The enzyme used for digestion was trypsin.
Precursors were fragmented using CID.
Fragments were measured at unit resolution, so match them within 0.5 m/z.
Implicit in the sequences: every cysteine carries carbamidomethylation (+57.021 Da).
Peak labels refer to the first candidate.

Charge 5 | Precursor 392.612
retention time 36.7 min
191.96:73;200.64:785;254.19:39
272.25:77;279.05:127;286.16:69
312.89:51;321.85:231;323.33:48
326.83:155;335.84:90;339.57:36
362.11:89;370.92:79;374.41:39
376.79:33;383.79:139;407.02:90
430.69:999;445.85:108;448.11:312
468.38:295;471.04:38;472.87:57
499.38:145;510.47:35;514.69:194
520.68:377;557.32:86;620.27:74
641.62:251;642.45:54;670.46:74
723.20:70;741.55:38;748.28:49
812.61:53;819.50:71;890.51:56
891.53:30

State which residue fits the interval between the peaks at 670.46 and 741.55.
Gap of 71.09 observed, consistent with residue mass 71.04 for alanine (A).

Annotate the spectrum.
mz,ion
200.64,y3++
279.05,b5++
286.16,y2-NH3
335.84,b6++
407.02,b8++ or y10+++
430.69,y11+++
468.38,y12+++
471.04,b9++
520.68,b14+++
557.32,b5
641.62,b12++
670.46,b6
741.55,b7
812.61,b8

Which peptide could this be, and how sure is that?
* AVRETLAAKPDEYDPRK	99%

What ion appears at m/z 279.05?
The peak at m/z 279.05 is b5++: the first 5 residues (AVRET), charge 2+.

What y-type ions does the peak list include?
y3, y11 and y12.